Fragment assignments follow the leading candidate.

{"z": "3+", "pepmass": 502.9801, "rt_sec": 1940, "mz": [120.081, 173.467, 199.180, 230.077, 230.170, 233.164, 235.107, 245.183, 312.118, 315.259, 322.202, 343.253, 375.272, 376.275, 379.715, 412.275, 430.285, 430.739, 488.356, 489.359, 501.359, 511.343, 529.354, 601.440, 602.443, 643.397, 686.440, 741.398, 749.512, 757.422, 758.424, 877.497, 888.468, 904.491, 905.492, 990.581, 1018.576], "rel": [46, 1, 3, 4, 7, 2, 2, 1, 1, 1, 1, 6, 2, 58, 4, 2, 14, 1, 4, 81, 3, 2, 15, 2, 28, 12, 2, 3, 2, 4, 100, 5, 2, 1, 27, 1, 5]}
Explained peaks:
y1+ +K(tmt) 376.275
y2+ +I 489.359
y2++ 245.183
y3+ +L 602.443
y4+ +F 749.512
b1+ +(tmt)-L 343.253
b2+ +S 430.285
b3+ +V 529.354
b4+ +N 643.397
b5+ +D 758.424
b6+ +F 905.492
b7+ +L 1018.576
b2-H2O+ 412.275
b3-H2O+ 511.343
b5-NH3+ 741.398
b6-NH3+ 888.468
a1+ 315.259
a3+ 501.359
a6+ 877.497
a7+ 990.581
int(ND) 230.077
imm. F 120.081
intact tag 230.170
Candidate peptides:
  (tmt)-LSVNDFLIK(tmt) (0.99)
PTMs: a TMT 6/10/11-plex tag on the N-terminus and a TMT 6/10/11-plex tag on K9; Chemical formula: C65[13C]8H121N13[15N]2O18; Calculated monoisotopic mass: 1505.9223 Da; Matched intensity: 93%; Bonds covered: 8 of 8; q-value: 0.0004; Organism: Chaetomium thermophilum; Neutral mass: 1505.918 Da

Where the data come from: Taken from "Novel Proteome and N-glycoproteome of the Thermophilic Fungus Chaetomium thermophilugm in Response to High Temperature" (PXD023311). The analysed material came from Thermochaetoides thermophila. Recorded for this sample: strain: CGMCC 3.17990; material: mycelium; medium: CCM medium; time: 3 days growth; temperature: 30, 50 and 55 °C mixed in one TMT set; fraction: 2. Digested with trypsin. Which instrument and fragmentation? Q Exactive Plus and HCD.